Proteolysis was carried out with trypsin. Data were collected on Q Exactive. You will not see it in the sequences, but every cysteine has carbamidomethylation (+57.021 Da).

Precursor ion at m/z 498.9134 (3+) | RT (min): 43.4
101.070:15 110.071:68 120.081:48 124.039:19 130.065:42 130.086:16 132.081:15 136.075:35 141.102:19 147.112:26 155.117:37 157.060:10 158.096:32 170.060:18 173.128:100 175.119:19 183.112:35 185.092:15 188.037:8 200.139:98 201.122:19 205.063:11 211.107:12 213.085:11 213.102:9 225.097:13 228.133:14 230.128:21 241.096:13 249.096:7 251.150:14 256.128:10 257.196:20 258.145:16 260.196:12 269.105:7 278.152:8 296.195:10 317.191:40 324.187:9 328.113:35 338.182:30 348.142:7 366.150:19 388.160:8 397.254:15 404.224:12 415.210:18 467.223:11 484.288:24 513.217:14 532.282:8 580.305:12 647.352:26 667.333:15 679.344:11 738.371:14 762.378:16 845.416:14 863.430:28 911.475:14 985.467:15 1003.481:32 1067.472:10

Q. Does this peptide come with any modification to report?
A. Yes. To report: oxidation on M6.

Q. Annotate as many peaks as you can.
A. {"147.11": "y1 +K", "260.20": "y2 +L", "397.25": "y3 +H", "484.29": "y4 +S", "647.35": "y5 +Y", "762.38": "y6 +D", "863.43": "y7 +T", "1067.47": "y9 +GM[+15.9949]", "228.13": "b2 +NL", "130.09": "y1-NH3", "845.42": "y7-H2O", "1003.48": "y9-CH4SO", "211.11": "b2-NH3", "200.14": "a2", "258.15": "internal SLG", "338.18": "internal SHL", "388.16": "internal YSH", "110.07": "Imm-H", "136.08": "Imm-Y"}

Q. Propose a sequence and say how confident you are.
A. NLSLGM[+15.9949]TDYSHLK
Probability: 0.99
Close rivals: none

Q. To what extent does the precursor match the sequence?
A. The computed m/z is 498.9134; the error is therefore 0.0 ppm.